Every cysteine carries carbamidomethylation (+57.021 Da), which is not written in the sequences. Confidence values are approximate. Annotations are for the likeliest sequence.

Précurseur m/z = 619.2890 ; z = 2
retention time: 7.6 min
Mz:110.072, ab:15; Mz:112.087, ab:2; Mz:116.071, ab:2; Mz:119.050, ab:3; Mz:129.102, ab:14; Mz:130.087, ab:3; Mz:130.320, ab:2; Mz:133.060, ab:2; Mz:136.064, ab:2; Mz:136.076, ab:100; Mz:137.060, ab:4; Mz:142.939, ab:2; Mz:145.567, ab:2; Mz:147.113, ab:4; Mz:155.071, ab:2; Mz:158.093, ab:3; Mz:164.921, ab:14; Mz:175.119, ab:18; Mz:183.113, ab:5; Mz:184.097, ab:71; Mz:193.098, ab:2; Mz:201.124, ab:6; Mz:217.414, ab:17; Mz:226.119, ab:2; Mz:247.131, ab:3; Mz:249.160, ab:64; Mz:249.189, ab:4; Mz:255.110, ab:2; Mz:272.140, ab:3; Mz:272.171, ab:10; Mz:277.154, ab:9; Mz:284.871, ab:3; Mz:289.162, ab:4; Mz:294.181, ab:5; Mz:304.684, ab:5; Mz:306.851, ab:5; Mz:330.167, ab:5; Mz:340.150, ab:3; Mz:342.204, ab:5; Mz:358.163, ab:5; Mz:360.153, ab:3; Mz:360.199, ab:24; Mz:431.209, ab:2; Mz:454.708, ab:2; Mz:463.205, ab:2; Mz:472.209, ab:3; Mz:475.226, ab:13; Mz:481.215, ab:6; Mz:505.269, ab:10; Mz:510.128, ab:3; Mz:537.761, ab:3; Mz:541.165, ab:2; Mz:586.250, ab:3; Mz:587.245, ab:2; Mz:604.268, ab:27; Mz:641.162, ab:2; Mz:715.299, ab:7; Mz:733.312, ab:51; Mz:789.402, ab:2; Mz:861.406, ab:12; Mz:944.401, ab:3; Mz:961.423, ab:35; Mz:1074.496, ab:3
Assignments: 175.12 -> y1 +R, 289.16 -> y2 +N, 360.20 -> y3 +A, 475.23 -> y4 +D, 604.27 -> y5 +E, 733.31 -> y6 +E, 961.42 -> y7 +K[+100.0160], 481.22 -> y7^2, 537.76 -> y8^2 +L, 277.15 -> b2 +YL, 505.27 -> b3 +K[+100.0160], 158.09 -> y1-NH3, 587.25 -> y5-NH3, 715.30 -> y6-H2O, 944.40 -> y7-NH3, 472.21 -> y7-H2O^2, 249.16 -> a2, 330.17 -> int K[+100.0160]E-CO, 340.15 -> int K[+100.0160]E-H2O, 342.20 -> int LK[+100.0160], 358.16 -> int K[+100.0160]E, 112.09 -> imm R-NH3, 136.08 -> imm Y
Proposed peptide: YLK[+100.0160]EEDANR
Confidence: 0.99
Modified residues: succinylation on K3
Molecular formula: C52H80N14O21
Calculated monoisotopic mass: 1236.5622 Da
Matched intensity: 62%
Backbone bonds with an ion: 8 of 8
Protein match: Cell adhesion molecule 2 (Cadm2, Q8BLQ9)
Location: 171-179
Organism: Mus musculus
Precursor neutral mass: 1236.563 Da
Residues whose order the peaks leave open: none

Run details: In terms of species, the sample is from Mus musculus. Sample details: strain: C57BL/6; material: brain tissue; treatment: sham (saline injection); time: 3 days after surgery; extract: succinyllysine-enriched peptides. enzyme=trypsin. Instrument used: Q Exactive HF. Fragmentation used: HCD.